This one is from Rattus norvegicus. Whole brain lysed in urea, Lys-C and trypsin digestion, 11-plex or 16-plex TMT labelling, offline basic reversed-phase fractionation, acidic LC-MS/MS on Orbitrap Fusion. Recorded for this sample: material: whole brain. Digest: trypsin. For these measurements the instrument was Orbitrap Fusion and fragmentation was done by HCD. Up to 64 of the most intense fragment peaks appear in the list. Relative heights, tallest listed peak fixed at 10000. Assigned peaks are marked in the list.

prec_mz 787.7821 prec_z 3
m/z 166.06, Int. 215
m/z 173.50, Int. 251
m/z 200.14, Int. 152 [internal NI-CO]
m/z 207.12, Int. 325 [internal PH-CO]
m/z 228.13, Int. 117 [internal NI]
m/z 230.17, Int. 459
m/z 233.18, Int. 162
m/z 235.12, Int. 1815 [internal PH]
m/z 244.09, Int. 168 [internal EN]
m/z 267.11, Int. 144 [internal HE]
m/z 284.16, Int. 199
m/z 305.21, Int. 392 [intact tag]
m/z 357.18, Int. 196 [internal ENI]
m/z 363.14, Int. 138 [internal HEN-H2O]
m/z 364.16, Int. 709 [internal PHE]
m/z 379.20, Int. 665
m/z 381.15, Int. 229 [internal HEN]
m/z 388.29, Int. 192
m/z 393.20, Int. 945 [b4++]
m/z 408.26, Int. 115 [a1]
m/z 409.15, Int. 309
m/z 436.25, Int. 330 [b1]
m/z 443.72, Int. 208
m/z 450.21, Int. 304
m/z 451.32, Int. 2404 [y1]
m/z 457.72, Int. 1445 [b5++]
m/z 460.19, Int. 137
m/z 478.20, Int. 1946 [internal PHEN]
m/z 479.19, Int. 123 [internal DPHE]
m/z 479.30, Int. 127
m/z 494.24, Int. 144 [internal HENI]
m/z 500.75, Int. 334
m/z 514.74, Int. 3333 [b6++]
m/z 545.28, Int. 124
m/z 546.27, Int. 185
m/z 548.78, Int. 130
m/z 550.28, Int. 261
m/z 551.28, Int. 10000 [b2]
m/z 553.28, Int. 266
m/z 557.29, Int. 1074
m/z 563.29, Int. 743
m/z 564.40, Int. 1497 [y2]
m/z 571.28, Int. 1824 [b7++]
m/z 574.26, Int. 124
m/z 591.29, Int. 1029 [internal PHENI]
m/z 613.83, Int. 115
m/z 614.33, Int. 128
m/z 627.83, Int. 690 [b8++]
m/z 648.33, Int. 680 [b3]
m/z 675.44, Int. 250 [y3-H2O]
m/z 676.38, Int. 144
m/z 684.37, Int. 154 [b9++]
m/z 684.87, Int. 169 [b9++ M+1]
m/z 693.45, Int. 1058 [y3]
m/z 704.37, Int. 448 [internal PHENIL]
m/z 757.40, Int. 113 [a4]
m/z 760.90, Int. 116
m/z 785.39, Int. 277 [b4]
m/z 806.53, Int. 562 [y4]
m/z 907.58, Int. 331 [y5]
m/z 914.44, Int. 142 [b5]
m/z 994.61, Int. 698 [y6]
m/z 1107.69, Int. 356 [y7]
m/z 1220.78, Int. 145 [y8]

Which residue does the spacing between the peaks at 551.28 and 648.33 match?
The gap comes to 97.05. The residue that fits is proline (P), residue mass 97.05.

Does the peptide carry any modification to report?
Yes, namely a TMTpro tag on the N-terminus and a TMTpro tag on K15.

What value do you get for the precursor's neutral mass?
2360.324 Da = 3 × (m/z − 1.00728).

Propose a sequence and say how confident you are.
{"(+304.21)-MDPHENILLSTLEIK(+304.21)": 0.99}

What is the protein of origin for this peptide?
Gamma-aminobutyric acid receptor subunit beta-2 (Gabrb2, P63138), residues 360 to 374.

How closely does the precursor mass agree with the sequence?
Calculated m/z 787.7830 implies an error of -1.1 ppm.

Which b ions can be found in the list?
b1, b2, b3, b4, b5, b6, b7, b8 and b9.

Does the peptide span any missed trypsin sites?
No.